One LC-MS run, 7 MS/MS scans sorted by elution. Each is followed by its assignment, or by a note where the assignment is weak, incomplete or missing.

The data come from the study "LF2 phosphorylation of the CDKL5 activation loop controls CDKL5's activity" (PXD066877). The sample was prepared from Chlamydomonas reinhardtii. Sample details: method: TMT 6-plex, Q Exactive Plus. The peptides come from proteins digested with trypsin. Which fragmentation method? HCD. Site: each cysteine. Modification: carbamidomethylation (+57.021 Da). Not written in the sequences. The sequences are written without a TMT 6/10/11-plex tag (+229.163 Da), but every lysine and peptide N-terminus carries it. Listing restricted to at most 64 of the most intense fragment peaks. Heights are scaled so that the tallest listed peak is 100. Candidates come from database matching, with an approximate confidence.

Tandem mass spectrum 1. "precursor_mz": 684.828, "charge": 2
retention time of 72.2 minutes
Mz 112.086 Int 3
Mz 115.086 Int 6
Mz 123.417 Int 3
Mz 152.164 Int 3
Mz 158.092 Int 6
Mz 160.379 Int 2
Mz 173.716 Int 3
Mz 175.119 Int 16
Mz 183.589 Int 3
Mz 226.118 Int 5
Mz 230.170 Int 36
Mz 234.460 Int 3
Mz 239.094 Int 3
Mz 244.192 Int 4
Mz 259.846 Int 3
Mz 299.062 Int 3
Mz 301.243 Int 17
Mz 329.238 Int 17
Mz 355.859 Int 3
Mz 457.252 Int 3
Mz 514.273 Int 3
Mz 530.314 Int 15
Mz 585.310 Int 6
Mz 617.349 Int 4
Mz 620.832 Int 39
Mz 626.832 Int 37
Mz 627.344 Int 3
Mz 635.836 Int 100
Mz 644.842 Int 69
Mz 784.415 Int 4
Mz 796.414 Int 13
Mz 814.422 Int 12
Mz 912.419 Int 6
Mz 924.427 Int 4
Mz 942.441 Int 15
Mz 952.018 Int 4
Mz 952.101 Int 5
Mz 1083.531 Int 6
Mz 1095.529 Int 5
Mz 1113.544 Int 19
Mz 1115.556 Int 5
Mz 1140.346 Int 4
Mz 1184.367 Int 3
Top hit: VSNSS[+79.9663]AGPQGR
Est. probability: 95%
Close rivals: VSNS[+79.9663]SAGPQGR (5%)
The peaks do not settle the modification site.
Protein's organism: Chlamydomonas reinhardtii; Neutral mass: 1367.641 Da; Residues the ladder does not order: S2-N3, P8-G10
Marked peaks (best match):
112.086: immonium R-NH3
158.092: y1-NH3
175.119: y1
226.118: PQ internal
230.170: tag ion
301.243: a1
329.238: b1
457.252: y4
514.273: y5
530.314: b3
585.310: y6
617.349: b4
635.836: p-H3PO4++
814.422: b7-H3PO4
942.441: y10-H3PO4

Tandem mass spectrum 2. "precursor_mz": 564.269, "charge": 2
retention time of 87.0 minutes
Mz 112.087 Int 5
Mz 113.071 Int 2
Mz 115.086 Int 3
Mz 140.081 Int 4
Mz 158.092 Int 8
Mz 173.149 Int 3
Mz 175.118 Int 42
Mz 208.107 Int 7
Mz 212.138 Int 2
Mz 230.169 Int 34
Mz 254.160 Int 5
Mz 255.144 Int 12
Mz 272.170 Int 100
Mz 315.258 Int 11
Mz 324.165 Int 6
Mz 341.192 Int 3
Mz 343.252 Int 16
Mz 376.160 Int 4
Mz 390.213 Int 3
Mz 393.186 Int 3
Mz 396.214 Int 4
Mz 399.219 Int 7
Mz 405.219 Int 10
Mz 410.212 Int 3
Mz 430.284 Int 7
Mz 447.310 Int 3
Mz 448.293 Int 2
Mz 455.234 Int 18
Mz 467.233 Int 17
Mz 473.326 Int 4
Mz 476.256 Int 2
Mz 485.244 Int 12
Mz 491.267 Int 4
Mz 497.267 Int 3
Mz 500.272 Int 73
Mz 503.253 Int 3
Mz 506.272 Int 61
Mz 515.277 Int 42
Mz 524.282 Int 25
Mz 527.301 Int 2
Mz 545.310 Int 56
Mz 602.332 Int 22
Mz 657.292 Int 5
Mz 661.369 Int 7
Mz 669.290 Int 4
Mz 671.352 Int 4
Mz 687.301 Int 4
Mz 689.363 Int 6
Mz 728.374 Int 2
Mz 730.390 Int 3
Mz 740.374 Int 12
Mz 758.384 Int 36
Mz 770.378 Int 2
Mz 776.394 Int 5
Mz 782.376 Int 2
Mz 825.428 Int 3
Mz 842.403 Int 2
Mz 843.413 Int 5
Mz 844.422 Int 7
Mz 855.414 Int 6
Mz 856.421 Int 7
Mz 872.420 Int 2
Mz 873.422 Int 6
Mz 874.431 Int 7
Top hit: LSDGSS[+79.9663]PR
Est. probability: 99%
Protein's organism: Chlamydomonas reinhardtii; Neutral mass: 1126.523 Da; Residues the ladder does not order: none
Marked peaks:
112.087: immonium R-NH3
158.092: y1-NH3
175.118: y1
230.169: tag ion
254.160: y2-H2O
255.144: y2-NH3
272.170: y2
315.258: a1
341.192: y3-H3PO4
343.252: b1
430.284: b2
485.244: y5-H3PO4
515.277: p-H3PO4++
527.301: b3-H2O
545.310: b3
602.332: b4
661.369: a5
671.352: b5-H2O
687.301: y7-H3PO4
689.363: b5
758.384: b6-H3PO4

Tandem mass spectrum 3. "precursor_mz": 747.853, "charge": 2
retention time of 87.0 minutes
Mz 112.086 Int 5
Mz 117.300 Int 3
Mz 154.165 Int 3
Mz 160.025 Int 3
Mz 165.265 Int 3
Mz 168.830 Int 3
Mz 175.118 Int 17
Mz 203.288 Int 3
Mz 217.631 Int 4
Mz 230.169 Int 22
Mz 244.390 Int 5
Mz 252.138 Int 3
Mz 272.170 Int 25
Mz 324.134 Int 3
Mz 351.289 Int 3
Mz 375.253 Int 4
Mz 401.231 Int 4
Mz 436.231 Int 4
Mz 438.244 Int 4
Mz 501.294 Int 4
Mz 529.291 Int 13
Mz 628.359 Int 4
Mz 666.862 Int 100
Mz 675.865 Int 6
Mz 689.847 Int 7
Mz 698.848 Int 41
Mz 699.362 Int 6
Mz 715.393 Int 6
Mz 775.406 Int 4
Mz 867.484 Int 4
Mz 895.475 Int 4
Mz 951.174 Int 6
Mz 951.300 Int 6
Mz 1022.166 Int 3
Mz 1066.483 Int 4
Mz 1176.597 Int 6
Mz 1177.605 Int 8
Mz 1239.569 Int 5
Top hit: GNQVSPM[+15.9949]PS[+79.9663]PR
Est. probability: 98%
Protein's organism: Chlamydomonas reinhardtii; Neutral mass: 1493.691 Da; Residues the ladder does not order: G1-N2, P6-S9
Marked peaks:
112.086: immonium R-NH3
175.118: y1
230.169: tag ion
272.170: y2
401.231: b2
438.244: y4-H3PO4
501.294: a3
529.291: b3
628.359: b4
715.393: b5
895.475: b7-CH4SO

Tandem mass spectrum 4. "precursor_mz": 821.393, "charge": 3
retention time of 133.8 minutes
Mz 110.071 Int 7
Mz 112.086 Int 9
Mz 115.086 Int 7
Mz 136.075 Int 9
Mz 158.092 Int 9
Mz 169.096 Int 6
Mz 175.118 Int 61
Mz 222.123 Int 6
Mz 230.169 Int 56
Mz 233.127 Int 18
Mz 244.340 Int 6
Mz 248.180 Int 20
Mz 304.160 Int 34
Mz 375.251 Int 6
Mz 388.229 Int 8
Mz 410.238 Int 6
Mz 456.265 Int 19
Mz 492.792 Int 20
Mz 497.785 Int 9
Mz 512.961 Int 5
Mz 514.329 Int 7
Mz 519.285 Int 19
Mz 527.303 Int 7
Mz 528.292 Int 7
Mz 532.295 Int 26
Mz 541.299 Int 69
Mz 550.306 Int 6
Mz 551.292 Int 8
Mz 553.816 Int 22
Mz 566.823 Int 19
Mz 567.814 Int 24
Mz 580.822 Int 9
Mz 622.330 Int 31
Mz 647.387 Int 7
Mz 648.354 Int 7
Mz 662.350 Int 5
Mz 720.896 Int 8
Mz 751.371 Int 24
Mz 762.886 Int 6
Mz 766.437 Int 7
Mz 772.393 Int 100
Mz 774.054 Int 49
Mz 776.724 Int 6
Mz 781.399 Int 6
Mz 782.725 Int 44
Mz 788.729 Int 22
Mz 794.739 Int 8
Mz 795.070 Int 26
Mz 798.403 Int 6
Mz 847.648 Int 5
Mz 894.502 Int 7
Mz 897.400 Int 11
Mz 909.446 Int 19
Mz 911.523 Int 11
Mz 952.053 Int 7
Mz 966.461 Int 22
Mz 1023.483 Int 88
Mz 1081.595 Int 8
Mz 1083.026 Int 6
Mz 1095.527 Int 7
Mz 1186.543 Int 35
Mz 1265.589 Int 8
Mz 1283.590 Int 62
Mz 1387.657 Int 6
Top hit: QRPATAGT[+79.9663]SPYGGSAEAYAAAR
Est. probability: 50%
Close rivals: QRPATAGTS[+79.9663]PYGGSAEAYAAAR (45%)
The peaks do not settle the modification site.
Protein's organism: Chlamydomonas reinhardtii; Neutral mass: 2461.157 Da
Marked peaks (best match):
112.086: immonium R-NH3
136.075: immonium Y
158.092: y1-NH3
169.096: PA internal
175.118: y1
230.169: tag ion
388.229: y4
456.265: b7++
497.785: b8-H3PO4++
514.329: b2
541.299: b9-H3PO4++
551.292: y5
622.330: y6
751.371: y7
766.437: b5-NH3
788.729: p-H3PO4+++
894.502: b7-NH3
909.446: y9
911.523: b7
966.461: y10
1023.483: y11
1081.595: b9-H3PO4
1186.543: y12
1265.589: y13-H2O
1283.590: y13

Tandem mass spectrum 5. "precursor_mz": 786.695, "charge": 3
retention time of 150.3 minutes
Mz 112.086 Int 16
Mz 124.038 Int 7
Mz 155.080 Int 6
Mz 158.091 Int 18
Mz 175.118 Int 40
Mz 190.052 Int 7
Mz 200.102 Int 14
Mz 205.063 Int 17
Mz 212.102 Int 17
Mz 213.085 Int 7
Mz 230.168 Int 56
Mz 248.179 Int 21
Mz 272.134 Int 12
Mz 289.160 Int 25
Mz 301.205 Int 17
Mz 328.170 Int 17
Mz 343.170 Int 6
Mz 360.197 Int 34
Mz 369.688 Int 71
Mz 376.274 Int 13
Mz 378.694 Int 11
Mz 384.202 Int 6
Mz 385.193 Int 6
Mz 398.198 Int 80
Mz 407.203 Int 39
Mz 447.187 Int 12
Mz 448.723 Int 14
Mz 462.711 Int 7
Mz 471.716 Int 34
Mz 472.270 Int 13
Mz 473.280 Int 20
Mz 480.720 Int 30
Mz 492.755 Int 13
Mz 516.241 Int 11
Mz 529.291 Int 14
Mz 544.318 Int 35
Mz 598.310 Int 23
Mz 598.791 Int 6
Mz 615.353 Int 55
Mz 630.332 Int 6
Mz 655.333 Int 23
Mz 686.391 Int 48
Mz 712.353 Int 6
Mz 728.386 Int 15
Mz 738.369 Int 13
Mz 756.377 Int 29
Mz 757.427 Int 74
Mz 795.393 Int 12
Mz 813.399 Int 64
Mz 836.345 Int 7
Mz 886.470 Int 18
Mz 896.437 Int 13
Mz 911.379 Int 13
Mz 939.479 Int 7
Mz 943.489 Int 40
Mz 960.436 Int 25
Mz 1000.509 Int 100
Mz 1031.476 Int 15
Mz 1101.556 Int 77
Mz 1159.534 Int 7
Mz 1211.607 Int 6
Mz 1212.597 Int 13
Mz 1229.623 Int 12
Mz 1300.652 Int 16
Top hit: AGGGGS[+79.9663]GTGM[+15.9949]AQTGGEAAAALAGGR
Est. probability: 99%
Protein's organism: Chlamydomonas reinhardtii; Neutral mass: 2357.063 Da; Residues the ladder does not order: S6-G9
Marked peaks:
112.086: immonium R-NH3
158.091: y1-NH3
175.118: y1
200.102: AQ internal
205.063: GM[+15.9949] internal
230.168: tag ion
272.134: y3-NH3
289.160: y3
301.205: b1
343.170: y4-NH3
360.197: y4
472.270: b4
473.280: y5
529.291: b5
544.318: y6
598.310: b6-H3PO4
615.353: y7
655.333: b7-H3PO4
686.391: y8
756.377: b8-H3PO4
757.427: y9
813.399: b9-H3PO4
836.345: b8-H2O
886.470: y10
911.379: b9
943.489: y11
960.436: b10-H3PO4
1000.509: y12
1031.476: b11-H3PO4
1101.556: y13
1159.534: b12-H3PO4
1211.607: y14-H2O
1212.597: y14-NH3
1229.623: y14
1300.652: y15

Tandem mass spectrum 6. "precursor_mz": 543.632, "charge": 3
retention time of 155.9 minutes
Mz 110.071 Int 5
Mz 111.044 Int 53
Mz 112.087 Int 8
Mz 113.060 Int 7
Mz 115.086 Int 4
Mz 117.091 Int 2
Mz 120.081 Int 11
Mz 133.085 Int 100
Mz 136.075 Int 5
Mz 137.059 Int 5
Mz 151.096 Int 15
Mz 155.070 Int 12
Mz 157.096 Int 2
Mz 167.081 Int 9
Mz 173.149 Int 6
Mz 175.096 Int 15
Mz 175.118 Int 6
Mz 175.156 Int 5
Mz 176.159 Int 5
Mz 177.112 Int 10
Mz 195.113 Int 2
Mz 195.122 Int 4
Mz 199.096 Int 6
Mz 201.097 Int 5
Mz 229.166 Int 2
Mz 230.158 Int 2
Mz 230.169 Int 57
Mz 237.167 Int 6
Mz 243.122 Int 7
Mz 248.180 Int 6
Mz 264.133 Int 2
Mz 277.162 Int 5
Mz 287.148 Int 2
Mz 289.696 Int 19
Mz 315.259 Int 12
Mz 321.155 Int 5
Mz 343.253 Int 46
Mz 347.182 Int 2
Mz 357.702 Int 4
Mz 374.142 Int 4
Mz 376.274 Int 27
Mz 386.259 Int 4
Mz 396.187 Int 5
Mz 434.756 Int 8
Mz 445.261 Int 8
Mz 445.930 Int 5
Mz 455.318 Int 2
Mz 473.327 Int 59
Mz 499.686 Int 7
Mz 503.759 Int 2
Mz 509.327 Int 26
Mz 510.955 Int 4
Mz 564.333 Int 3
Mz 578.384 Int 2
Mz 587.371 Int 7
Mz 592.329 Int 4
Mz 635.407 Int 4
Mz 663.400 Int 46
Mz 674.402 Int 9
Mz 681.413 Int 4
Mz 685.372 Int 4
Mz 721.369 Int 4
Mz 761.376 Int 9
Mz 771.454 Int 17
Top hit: LPS[+79.9663]PGPPSNPK
Est. probability: 99%
Protein's organism: Chlamydomonas reinhardtii; Neutral mass: 1627.874 Da; Residues the ladder does not order: P2-G5
Marked peaks:
230.169: tag ion
237.167: y2++
315.259: a1
343.253: b1
376.274: y1
396.187: PPSN internal
434.756: y6++
455.318: y2-H2O
473.327: y2
509.327: b3-H3PO4
587.371: y3
663.400: b5-H3PO4
674.402: y4
761.376: b5
771.454: y5

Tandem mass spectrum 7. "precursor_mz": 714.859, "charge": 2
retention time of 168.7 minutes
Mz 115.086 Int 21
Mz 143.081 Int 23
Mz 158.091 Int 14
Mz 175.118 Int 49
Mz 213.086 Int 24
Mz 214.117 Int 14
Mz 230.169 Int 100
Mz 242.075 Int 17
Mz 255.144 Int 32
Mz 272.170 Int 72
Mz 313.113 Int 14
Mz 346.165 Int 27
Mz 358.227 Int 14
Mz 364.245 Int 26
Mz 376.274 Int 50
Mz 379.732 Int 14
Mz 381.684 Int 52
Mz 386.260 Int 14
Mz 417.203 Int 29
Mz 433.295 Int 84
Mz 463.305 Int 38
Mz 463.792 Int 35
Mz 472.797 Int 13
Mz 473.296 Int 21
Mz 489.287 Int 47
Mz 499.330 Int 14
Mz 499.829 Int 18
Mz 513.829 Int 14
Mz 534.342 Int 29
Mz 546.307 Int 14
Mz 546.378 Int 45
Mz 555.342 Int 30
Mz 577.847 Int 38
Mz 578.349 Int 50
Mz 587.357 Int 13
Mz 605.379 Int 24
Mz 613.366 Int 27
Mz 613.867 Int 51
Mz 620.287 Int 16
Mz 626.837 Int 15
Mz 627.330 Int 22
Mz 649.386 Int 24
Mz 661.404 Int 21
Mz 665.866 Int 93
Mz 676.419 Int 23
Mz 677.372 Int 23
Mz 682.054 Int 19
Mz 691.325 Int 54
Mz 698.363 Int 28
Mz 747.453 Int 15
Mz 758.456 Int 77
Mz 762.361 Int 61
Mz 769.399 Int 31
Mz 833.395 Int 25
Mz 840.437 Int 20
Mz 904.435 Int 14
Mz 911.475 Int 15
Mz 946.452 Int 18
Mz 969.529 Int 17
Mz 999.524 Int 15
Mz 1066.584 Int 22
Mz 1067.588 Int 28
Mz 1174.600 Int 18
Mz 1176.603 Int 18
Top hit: QTSPS[+79.9663]FSLPR
Est. probability: 50%
Close rivals: QTSPSFS[+79.9663]LPR (25%); QTS[+79.9663]PSFSLPR (10%)
The peaks do not settle the modification site.
Protein's organism: Chlamydomonas reinhardtii; Neutral mass: 1427.703 Da
Marked peaks (best match):
158.091: y1-NH3
175.118: y1
230.169: tag ion
255.144: y2-NH3
272.170: y2
358.227: b1
546.307: b3
665.866: p-H3PO4++